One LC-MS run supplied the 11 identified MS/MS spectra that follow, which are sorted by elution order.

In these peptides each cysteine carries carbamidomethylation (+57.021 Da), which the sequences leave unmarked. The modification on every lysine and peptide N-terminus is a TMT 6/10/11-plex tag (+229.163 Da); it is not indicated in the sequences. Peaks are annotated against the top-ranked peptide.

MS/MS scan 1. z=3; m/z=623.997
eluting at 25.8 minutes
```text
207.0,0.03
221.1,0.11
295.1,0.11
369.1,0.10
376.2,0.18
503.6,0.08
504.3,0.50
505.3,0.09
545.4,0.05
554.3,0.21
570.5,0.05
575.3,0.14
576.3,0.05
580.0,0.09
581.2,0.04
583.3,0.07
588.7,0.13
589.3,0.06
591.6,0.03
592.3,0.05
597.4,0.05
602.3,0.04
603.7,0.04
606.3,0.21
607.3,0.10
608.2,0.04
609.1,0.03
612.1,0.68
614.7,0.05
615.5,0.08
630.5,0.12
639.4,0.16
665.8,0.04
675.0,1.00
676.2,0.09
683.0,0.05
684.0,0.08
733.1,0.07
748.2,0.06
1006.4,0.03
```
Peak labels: y1 at 376.2, y2 at 504.3, y2 iso1 at 505.3, b8-18^2 at 545.4, b8^2 at 554.3, y3 at 575.3, y3 iso1 at 576.3, b9-18^2 at 588.7, a4 at 592.3, b4-18 at 602.3, b10-18^2 at 639.4, b11-18^2 at 675.0, b11^2 at 684.0, b7 at 1006.4
Sequence: TSTTQEETSTAQK
Confidence: confident
Other possibilities: none in contention
Theoretical neutral mass: 1868.9733 Da

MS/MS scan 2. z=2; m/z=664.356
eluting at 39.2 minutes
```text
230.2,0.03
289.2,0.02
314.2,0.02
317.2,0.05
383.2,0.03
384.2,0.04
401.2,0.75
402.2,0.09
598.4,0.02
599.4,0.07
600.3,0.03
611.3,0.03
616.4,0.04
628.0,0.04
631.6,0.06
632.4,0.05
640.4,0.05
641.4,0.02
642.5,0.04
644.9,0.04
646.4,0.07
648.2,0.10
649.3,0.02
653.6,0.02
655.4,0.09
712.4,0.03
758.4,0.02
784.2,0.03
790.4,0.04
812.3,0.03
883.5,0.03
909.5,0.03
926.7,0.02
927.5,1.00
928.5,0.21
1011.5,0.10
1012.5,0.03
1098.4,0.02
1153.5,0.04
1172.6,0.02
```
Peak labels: a1 at 289.2, b1 at 317.2, y3-18 at 383.2, y3-17 at 384.2, y3 at 401.2, y3 iso1 at 402.2, b4 at 616.4, prec-18^2 at 655.4, y6 at 712.4, b6 at 812.3, b7-18 at 909.5, b7 at 927.5, b7 iso1 at 928.5, y9 at 1011.5, y9 iso1 at 1012.5, b9 at 1153.5
Sequence: SPTTPVDPER
Confidence: confident
Other possibilities: none in contention
Theoretical neutral mass: 1326.6982 Da

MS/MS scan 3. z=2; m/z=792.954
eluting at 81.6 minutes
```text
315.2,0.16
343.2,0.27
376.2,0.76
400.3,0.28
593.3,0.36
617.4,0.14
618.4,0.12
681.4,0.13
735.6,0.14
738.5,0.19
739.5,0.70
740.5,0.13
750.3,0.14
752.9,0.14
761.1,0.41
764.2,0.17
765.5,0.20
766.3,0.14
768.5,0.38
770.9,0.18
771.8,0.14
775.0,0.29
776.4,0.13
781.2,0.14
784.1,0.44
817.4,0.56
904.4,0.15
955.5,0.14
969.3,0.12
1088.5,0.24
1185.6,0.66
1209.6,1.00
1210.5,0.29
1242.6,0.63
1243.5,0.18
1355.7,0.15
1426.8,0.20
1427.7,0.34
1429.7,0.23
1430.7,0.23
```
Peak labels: a1 at 315.2, b1 at 343.2, y1 at 376.2, b2 at 400.3, y10^2 at 593.3, b5 at 681.4, b6-18 at 750.3, b6 at 768.5, prec-18^2 at 784.1, y6 at 817.4, y7 at 904.4, y9 at 1088.5, y10 at 1185.6, b11 at 1209.6, b11 iso1 at 1210.5, y11 at 1242.6, y11 iso1 at 1243.5
Sequence: LGPPSSPSAADK
Confidence: confident
Other possibilities: none in contention
Theoretical neutral mass: 1583.8925 Da

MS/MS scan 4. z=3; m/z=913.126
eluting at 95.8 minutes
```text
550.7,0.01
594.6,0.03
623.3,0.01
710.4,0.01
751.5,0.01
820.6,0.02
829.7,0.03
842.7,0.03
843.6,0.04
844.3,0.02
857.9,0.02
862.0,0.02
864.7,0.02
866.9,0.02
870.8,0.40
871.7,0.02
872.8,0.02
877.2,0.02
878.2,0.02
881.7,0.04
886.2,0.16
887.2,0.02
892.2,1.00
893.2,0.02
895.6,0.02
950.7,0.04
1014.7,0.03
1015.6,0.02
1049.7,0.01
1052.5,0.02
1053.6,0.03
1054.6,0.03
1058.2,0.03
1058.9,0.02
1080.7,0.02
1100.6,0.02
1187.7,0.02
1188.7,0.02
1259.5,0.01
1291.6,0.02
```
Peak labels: b9^2 at 594.6, b14^2 at 829.7, b15^2 at 886.2, b16^2 at 950.7, b17^2 at 1014.7, b18^2 at 1058.2
Sequence: TARPFGIQSPGTSQIEQSPM(ox)M(ox)GR
Confidence: fairly confident
Other possibilities: none in contention
Theoretical neutral mass: 2736.3526 Da

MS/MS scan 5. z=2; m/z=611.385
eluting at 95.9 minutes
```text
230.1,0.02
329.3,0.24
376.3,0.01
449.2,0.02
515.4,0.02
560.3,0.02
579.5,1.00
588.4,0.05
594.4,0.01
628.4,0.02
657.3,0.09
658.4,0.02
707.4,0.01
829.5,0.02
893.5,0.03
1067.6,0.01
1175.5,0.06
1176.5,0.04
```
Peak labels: b1 at 329.3, y1 at 376.3, b3 at 515.4, y3 at 594.4, b4 at 628.4, y4 at 707.4, y6 at 893.5
Sequence: VSVIAM(ox)K
Confidence: fairly confident
Other possibilities: none in contention
Theoretical neutral mass: 1220.7568 Da

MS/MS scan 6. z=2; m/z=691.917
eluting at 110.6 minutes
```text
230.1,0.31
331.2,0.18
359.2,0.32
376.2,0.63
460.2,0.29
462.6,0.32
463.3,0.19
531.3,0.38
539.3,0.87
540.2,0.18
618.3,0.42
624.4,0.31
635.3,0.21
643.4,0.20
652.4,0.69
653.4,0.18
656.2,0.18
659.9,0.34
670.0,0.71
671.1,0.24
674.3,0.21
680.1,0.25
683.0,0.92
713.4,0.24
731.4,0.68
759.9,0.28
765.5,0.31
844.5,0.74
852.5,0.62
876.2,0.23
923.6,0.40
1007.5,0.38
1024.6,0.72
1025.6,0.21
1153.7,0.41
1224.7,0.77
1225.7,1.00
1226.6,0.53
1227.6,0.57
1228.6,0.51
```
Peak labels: a1 at 331.2, b1 at 359.2, y1 at 376.2, b2 at 460.2, y6^2 at 462.6, b3 at 531.3, y2 at 539.3, y2 iso1 at 540.2, b4 at 618.3, y3 at 652.4, y3 iso1 at 653.4, prec-18^2 at 683.0, b5-18 at 713.4, b5 at 731.4, y4 at 765.5, b6 at 844.5, y5 at 852.5, y6 at 923.6, b7 at 1007.5, y7 at 1024.6, y7 iso1 at 1025.6
Sequence: ETASLIYK
Confidence: confident
Other possibilities: none in contention
Theoretical neutral mass: 1381.8223 Da

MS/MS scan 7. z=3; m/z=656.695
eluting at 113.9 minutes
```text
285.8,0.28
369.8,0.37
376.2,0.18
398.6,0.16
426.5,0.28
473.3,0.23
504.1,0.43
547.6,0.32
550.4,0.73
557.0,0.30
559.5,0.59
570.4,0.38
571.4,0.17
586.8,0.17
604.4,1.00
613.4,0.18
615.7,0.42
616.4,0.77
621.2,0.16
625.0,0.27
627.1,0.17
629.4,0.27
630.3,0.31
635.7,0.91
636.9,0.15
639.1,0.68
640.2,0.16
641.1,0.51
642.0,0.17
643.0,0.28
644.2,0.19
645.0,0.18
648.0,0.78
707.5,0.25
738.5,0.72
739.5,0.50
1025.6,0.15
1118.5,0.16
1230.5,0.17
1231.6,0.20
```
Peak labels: y3^2 at 285.8, y5^2 at 369.8, y1 at 376.2, y6^2 at 426.5, y2 at 473.3, b8-18^2 at 550.4, b8^2 at 559.5, y3 at 570.4, y3 iso1 at 571.4, b9^2 at 615.7, y10^2 at 648.0, y5 at 738.5, b9 at 1230.5
Sequence: DAEEQDTVLPAPPK
Confidence: confident
Other possibilities: none in contention
Theoretical neutral mass: 1967.0617 Da

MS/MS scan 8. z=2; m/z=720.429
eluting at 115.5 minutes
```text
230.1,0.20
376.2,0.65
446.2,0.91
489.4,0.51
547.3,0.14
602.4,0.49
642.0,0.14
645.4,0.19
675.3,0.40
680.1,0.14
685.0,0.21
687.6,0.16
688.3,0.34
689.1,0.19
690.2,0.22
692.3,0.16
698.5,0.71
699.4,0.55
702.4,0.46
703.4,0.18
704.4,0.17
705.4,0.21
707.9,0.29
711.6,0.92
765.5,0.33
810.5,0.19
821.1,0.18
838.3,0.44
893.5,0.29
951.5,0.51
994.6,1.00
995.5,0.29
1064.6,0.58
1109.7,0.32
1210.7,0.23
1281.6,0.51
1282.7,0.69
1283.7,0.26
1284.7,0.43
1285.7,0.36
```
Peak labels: y1 at 376.2, b2 at 446.2, y2 at 489.4, b3 at 547.3, y3 at 602.4, b4 at 675.3, prec-18^2 at 711.6, y4 at 765.5, b5 at 838.3, y5 at 893.5, b6 at 951.5, y6 at 994.6, y6 iso1 at 995.5, b7 at 1064.6, y7 at 1109.7
Sequence: TDTQYLLK
Confidence: confident
Other possibilities: none in contention
Theoretical neutral mass: 1438.8437 Da

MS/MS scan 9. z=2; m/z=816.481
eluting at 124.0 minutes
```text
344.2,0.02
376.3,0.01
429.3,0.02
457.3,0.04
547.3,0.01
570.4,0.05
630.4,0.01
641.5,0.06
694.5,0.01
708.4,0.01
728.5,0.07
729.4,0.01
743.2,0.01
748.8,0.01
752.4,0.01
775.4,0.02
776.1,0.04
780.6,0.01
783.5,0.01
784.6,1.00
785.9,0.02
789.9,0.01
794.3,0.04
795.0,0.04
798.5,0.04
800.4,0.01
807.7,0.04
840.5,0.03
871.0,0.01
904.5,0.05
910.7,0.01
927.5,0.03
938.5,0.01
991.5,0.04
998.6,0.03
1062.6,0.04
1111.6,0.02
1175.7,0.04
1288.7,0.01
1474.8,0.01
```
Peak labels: b1 at 344.2, y1 at 376.3, a2 at 429.3, b2 at 457.3, y3 at 547.3, b3 at 570.4, b4 at 641.5, b5 at 728.5, b5 iso1 at 729.4, y6 at 904.5, y7 at 991.5, y8 at 1062.6, y9 at 1175.7
Sequence: NILASPIM(ox)NGK
Confidence: confident
Other possibilities: none in contention
Theoretical neutral mass: 1630.9482 Da

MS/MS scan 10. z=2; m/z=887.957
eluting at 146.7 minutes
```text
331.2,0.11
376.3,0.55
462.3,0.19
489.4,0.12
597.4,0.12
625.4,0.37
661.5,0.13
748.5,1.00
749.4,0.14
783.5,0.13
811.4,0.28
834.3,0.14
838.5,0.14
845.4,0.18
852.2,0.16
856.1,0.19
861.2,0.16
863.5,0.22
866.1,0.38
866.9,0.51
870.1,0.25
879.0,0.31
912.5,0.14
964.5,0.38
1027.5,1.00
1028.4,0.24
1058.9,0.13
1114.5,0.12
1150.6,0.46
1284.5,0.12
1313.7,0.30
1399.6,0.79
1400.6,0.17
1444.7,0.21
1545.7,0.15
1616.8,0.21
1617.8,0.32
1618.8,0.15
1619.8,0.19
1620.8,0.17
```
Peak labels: b1 at 331.2, y1 at 376.3, b2 at 462.3, a3 at 597.4, b3 at 625.4, y4 at 661.5, y5 at 748.5, y5 iso1 at 749.4, a4 at 783.5, b4 at 811.4, y6 at 863.5, prec-18^2 at 879.0, b5 at 912.5, y7 at 964.5, b6 at 1027.5, b6 iso1 at 1028.4, b7 at 1114.5, y8 at 1150.6, b9 at 1284.5, y9 at 1313.7, b10 at 1399.6, b10 iso1 at 1400.6, y10 at 1444.7
Sequence: TMYWTDSGLDK
Confidence: confident
Other possibilities: none in contention
Theoretical neutral mass: 1773.9013 Da

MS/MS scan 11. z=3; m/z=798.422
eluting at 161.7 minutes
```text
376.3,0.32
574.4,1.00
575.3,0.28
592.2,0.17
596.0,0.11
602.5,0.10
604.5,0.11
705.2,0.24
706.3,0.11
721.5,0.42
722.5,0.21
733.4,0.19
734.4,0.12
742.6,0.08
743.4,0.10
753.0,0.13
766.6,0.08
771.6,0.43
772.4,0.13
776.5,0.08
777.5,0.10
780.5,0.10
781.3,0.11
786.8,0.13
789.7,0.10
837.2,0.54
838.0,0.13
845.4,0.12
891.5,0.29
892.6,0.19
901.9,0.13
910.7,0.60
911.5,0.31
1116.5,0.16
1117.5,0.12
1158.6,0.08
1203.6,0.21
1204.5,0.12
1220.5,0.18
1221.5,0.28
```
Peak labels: y1 at 376.3, y3 at 574.4, y3 iso1 at 575.3, y9^2 at 596.0, b8^2 at 602.5, y4 at 721.5, y4 iso1 at 722.5, b11-18^2 at 742.6, b12-18^2 at 771.6, b12^2 at 780.5, b13^2 at 837.2, y6 at 891.5, y6 iso1 at 892.6, b14^2 at 910.7, b7 at 1116.5, b7 iso1 at 1117.5, b8 at 1203.6, b8 iso1 at 1204.5
Sequence: STM(ox)LM(ox)YQSPTTGLFPTK
Confidence: fairly confident
Other possibilities: none in contention
Theoretical neutral mass: 2392.2424 Da

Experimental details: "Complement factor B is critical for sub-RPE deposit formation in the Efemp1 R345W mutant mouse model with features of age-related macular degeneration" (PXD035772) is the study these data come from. Sample from Mus musculus. The study tests whether alternative complement pathway factor B (Cfb) is needed for sub-RPE deposit formation in Efemp1 R345W knock-in mice, a model with features of age-related macular degeneration. Eye proteomes from aged mice of different genotypes were compared by TMT11 multiplexed quantitative proteomics. All runs are fractions of one pooled labelled sample. Peptides were produced with trypsin as the protease. Precursors were fragmented using CID; instrument: Orbitrap Fusion Lumos. Fragment tolerance: 0.5 m/z.